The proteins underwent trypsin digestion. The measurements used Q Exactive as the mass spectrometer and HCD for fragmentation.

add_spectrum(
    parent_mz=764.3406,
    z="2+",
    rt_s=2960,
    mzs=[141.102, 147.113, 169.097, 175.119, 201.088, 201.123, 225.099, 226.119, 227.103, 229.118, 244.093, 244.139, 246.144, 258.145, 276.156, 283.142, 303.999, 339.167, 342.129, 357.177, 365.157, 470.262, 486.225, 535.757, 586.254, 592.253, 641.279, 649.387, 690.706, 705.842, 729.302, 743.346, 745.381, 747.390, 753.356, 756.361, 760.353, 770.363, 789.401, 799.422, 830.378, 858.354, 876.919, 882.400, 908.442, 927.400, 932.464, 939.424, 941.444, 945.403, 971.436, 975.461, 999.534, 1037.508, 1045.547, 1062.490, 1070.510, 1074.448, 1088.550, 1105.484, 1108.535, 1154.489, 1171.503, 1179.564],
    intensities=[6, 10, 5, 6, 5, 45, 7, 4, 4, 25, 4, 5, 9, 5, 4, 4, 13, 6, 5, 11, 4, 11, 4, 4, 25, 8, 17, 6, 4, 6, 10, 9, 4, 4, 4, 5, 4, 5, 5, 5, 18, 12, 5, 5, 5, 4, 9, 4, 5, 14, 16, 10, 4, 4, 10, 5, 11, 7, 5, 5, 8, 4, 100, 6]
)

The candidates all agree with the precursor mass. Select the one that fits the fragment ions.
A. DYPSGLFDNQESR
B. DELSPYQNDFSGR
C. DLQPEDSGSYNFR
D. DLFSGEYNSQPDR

Selected: C, DLQPEDSGSYNFR. Matched b and y ions per candidate: 1 for A, 1 for B, 9 for C and 2 for D.

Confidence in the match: 99%
Interpreted peaks: y1 (175.119); y6 (743.346); y7 (830.378); y8 (945.403); y9 (1074.448); y10 (1171.503); y10(2+) (586.254); b2 (229.118); b3 (357.177); y8-18 (927.400); y11-18(2+) (641.279); b3-18 (339.167); a2 (201.123); internal QP (226.119); internal PE (227.103); internal PED (342.129)